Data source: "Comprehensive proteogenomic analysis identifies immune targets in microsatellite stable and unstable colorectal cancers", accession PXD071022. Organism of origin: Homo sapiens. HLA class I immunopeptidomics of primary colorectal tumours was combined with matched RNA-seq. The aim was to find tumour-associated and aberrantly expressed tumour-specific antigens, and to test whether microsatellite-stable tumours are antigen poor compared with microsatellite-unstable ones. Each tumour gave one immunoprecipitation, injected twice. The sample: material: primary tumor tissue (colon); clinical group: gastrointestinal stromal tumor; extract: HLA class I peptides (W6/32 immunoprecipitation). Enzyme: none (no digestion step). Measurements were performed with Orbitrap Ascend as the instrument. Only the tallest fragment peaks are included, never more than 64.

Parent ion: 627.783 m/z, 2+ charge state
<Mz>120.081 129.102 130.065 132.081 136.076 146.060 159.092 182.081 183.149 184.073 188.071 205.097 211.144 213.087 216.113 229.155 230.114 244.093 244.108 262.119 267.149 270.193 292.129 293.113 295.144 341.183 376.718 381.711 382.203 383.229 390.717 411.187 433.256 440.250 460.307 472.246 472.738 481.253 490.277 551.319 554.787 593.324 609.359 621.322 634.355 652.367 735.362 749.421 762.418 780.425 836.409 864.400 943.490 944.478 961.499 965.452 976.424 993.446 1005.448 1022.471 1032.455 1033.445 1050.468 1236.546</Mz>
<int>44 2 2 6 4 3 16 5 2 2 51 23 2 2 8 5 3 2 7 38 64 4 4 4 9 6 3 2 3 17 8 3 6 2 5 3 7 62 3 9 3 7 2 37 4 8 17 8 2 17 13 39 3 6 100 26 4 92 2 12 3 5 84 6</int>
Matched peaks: 205.097: y1 +W, 262.119: y2 +G, 270.193: b2 +RL, 433.256: b3 +Y, 490.277: b4 +G, 621.322: b5 +M, 735.362: b6 +N, 864.400: b7 +E, 993.446: b8 +E, 1050.468: b9 +G, 244.108: y2-H2O, 976.424: b8-NH3, 1032.455: b9-H2O, 1033.445: b9-NH3, 593.324: a5, 836.409: a7, 965.452: a8, 1022.471: a9, 136.076: imm. Y, 159.092: imm. W
Possible identities:
  RLYGMNEEGW | 0.99
Mods: none
Chemical formula: C55H79N15O17S
Calculated monoisotopic mass: 1253.5499 Da
Intensity explained: 46%
Cleavages seen: 8 of 9
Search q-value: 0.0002
Measured neutral mass: 1253.551 Da